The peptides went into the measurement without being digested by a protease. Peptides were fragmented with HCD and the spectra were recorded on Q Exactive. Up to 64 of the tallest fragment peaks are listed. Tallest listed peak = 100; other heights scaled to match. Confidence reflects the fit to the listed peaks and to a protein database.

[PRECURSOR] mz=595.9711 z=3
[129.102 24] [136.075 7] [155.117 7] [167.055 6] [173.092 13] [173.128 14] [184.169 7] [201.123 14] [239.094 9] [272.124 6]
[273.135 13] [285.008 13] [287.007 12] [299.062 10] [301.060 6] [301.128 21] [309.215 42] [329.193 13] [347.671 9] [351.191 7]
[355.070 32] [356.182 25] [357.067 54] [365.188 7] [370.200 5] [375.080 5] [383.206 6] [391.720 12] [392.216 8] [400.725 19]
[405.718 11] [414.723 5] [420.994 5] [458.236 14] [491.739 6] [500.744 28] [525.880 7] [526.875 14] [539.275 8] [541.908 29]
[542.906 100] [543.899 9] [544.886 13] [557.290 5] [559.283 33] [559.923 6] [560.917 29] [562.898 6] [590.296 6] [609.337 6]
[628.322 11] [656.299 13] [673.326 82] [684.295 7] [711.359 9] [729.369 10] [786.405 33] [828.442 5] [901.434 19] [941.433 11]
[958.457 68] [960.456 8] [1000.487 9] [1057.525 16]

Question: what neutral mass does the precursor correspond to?
By the relation M = (m/z − 1.00728) × 3, M is 1784.891 Da.

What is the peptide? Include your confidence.
HYKQATVGDINTERPG [probable, 90%]

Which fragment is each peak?
136.075 is imm(Y), 173.092 is y2, 173.128 is int TV-CO, 201.123 is int TV, 272.124 is int VGD, 273.135 is a2, 301.128 is b2, 329.193 is y3, 356.182 is b6-H2O²⁺, 365.188 is b6²⁺, 383.206 is int ERP, 405.718 is b7-H2O²⁺, 414.723 is b7²⁺, 458.236 is y4, 491.739 is b9-H2O²⁺, 500.744 is b9²⁺, 539.275 is b4-H2O, 557.290 is b4, 559.283 is y5, 590.296 is p-NH3³⁺, 628.322 is b5, 656.299 is y6-NH3, 673.326 is y6, 711.359 is b6-H2O, 729.369 is b6, 786.405 is y7, 828.442 is b7, 901.434 is y8, 941.433 is y9-NH3, 958.457 is y9, 1000.487 is b9, 1057.525 is y10

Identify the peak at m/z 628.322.
The ion b5 accounts for m/z 628.322: the first 5 residues (HYKQA), charge 1+.

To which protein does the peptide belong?
Acyl-CoA-binding protein (DBI, P07108), residues 31 to 46.

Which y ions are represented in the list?
y2, y3, y4, y5, y6, y7, y8, y9 and y10.

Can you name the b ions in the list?
b2, b4, b5, b6, b7 and b9.